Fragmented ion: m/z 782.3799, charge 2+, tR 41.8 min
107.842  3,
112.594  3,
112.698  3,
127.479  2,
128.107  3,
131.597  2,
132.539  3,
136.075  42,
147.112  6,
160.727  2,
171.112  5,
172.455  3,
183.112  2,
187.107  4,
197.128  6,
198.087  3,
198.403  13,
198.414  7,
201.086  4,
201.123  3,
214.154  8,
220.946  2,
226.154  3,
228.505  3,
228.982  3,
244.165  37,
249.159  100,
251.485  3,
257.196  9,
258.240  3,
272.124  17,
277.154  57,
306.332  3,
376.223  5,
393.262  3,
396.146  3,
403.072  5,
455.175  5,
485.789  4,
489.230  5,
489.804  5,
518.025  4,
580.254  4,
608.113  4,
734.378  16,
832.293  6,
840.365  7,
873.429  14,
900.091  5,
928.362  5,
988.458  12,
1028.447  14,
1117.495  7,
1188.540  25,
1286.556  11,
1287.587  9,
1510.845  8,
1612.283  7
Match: YIVAEDGQSEDIPK (prob. 99%)
Modified residues: none | Chemical formula: C68H106N16O26 | Precursor mass error: -0.7 ppm | Explained intensity: 59% | Bonds covered: 7 of 13 | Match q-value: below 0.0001 | Protein match: Amine oxidase (A0A3Q0KSH7) | Location: 256-269 | Species: Schistosoma mansoni | Observed mass: 1562.745 Da
Assigned peaks:
107.842  3 "?",
112.594  3 "?",
112.698  3 "?",
127.479  2 "?",
128.107  3 "?",
131.597  2 "?",
132.539  3 "?",
136.075  42 "Imm-Y",
147.112  6 "y1",
160.727  2 "?",
171.112  5 "VA internal",
172.455  3 "?",
183.112  2 "?",
187.107  4 "?",
197.128  6 "?",
198.087  3 "?",
198.403  13 "?",
198.414  7 "?",
201.086  4 "AE internal",
201.123  3 "?",
214.154  8 "?",
220.946  2 "?",
226.154  3 "y2-H2O",
228.505  3 "?",
228.982  3 "?",
244.165  37 "y2",
249.159  100 "a2",
251.485  3 "?",
257.196  9 "?",
258.240  3 "?",
272.124  17 "?",
277.154  57 "b2",
306.332  3 "?",
376.223  5 "b3",
393.262  3 "?",
396.146  3 "?",
403.072  5 "?",
455.175  5 "?",
485.789  4 "?",
489.230  5 "?",
489.804  5 "?",
518.025  4 "?",
580.254  4 "?",
608.113  4 "?",
734.378  16 "?",
832.293  6 "?",
840.365  7 "?",
873.429  14 "y8",
900.091  5 "?",
928.362  5 "?",
988.458  12 "y9",
1028.447  14 "?",
1117.495  7 "y10",
1188.540  25 "y11",
1286.556  11 "?",
1287.587  9 "y12",
1510.845  8 "?",
1612.283  7 "?"

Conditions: The sample was sourced from Schistosoma mansoni. Conditions of this sample: material: esophageal fragment of adult worm; time: adult, 45 days after mouse infection. Digestion enzyme: trypsin. Analysis was carried out on Q Exactive HF.